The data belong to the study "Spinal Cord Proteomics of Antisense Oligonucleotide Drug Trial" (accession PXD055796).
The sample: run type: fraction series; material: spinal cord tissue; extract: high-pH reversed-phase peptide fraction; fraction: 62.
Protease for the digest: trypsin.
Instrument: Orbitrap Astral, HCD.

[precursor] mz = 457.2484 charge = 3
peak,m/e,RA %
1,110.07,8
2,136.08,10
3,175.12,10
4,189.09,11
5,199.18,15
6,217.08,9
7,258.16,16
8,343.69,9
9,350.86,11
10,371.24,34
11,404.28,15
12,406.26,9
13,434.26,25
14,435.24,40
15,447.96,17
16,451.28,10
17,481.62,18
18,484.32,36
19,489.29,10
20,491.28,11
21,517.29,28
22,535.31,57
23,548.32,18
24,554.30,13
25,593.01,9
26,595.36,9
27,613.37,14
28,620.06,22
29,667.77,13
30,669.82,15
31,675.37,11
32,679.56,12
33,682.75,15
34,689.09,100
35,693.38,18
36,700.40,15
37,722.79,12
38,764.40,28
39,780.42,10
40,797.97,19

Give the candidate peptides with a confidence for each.
[TMTpro]-ETASELLM[Oxidation]R
Posterior probability: 99%

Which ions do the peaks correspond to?
y1 175.12
y2-CH4SO 258.16
y3-CH4SO 371.24
a1 406.26
b1 434.26
y3 435.24
y4-CH4SO 484.32
b2-H2O 517.29
b2 535.31
y4 548.32
y5-CH4SO 613.37
b4-H2O 675.37
b4 693.38
y6-CH4SO 700.40
y6 764.40